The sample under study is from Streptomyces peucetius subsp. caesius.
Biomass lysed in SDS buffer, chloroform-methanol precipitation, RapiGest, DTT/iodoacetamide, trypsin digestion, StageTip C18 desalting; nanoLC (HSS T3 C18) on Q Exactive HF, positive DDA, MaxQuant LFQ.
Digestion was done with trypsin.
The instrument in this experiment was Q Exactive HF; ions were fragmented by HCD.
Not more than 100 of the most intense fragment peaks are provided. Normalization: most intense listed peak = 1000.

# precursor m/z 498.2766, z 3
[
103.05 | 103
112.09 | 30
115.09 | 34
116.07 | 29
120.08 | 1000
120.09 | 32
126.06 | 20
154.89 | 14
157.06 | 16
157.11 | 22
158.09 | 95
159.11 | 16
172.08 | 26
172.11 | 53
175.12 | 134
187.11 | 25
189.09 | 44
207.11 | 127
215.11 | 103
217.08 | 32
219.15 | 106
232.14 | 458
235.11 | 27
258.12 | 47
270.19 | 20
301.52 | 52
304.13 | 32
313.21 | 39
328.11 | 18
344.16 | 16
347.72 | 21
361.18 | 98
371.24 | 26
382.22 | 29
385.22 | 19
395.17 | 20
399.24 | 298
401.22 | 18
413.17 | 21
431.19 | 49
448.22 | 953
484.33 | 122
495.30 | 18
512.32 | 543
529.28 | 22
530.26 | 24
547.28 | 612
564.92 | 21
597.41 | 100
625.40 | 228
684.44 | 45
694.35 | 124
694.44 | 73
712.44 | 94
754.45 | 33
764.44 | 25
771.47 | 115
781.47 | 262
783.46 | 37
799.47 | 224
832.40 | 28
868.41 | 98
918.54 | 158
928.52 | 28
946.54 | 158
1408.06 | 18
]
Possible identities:
#1 RLEILSSFVSEGR, probability 99%
PTMs: none
Chemical formula: C65H109N19O21
Calculated mass: 1491.8045 Da
Precursor mass error: +2.3 ppm
Share of listed intensity explained: 84%
Cleavages seen: 11 of 12
Fragment ions: R-NH3 immonium 112.09, F immonium 120.08, y1-H2O 157.11, y1-NH3 158.09, internal VS-CO 159.11, y1 175.12, internal VS 187.11, internal SE-CO 189.09, internal SF-CO 207.11, y2-NH3 215.11, internal SE 217.08, y2 232.14, internal SF 235.11, b2 270.19, b5^2+ 313.21, y3-NH3 344.16, b6-H2O^2+ 347.72, y3 361.18, a3 371.24, b3 399.24, y4-NH3 431.19, y4 448.22, a4 484.33, b4 512.32, y5-H2O 529.28, y5-NH3 530.26, y5 547.28, a5 597.41, b5 625.40, a6 684.44, y6 694.35, b6 712.44, a7 771.47, b7 799.47, y8 868.41, a8 918.54, b8-H2O 928.52, b8 946.54